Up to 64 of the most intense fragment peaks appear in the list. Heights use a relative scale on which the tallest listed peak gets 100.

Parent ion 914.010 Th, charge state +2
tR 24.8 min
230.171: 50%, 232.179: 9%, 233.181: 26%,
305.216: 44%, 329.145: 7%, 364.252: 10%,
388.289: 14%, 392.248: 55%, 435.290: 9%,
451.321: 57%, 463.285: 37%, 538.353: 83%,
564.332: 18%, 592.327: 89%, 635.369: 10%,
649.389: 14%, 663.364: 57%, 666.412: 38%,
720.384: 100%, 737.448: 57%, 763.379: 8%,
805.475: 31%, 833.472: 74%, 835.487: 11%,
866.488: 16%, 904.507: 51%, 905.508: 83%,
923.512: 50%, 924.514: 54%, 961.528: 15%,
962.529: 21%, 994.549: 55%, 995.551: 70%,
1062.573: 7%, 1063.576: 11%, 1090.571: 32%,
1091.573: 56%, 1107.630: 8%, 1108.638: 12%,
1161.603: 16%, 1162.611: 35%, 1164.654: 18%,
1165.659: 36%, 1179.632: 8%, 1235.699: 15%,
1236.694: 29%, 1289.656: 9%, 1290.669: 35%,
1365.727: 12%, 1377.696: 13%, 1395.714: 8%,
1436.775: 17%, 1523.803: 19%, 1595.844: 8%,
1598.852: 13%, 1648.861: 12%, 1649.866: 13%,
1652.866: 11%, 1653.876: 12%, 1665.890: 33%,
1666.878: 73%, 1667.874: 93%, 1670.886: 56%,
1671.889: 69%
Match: (tmtpro)-SAEAGIAGEAQSK(tmtpro)
Conf.: confident, 99%
Other contenders: none
Modified residues: a TMTpro tag on the N-terminus and a TMTpro tag on K13
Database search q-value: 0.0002
From protein: ATP-dependent RNA helicase DHX29 (DHX29, Q7Z478)
Location: 27-39
Residues the ladder does not order: none
Fragment matches: b5 at 720.38 | b3 at 592.33 | y2 at 538.35 | b6 at 833.47 | y1 at 451.32 | b4 at 663.36 | y4 at 737.45 | y7 at 994.55 | b1 at 392.25 | y6 iso1 at 924.51 | b7 at 904.51 | y6 at 923.51 | tag ion at 305.22 | y3 at 666.41 | b2 at 463.29 | b9 at 1090.57 | a6 at 805.48 | y9 at 1164.65 | a3 at 564.33 | y5 at 866.49 | b10 at 1161.60 | b8 at 961.53 | y10 at 1235.70 | y3-NH3 at 649.39 | a1 at 364.25 | a4 at 635.37 | b11 at 1289.66 | a2 at 435.29 | y8 at 1107.63 | EAQ internal at 329.15 | a9 at 1062.57

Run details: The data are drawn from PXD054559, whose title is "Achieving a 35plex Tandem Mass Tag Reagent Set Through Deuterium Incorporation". Taxon: Homo sapiens. The study extends TMTpro isobaric tagging to a 35-plex set by adding deuterium-containing reporter variants, normalising non-deuterated and deuterated channels as separate sub-plexes joined by a bridge channel. The approach was applied to compare protein expression between human cell lines and to a cysteine chemoproteomics experiment for compounds binding Pin1 cysteine-113. Sample details: material: cells. Proteolytic enzyme: trypsin. Spectra were acquired by HCD fragmentation.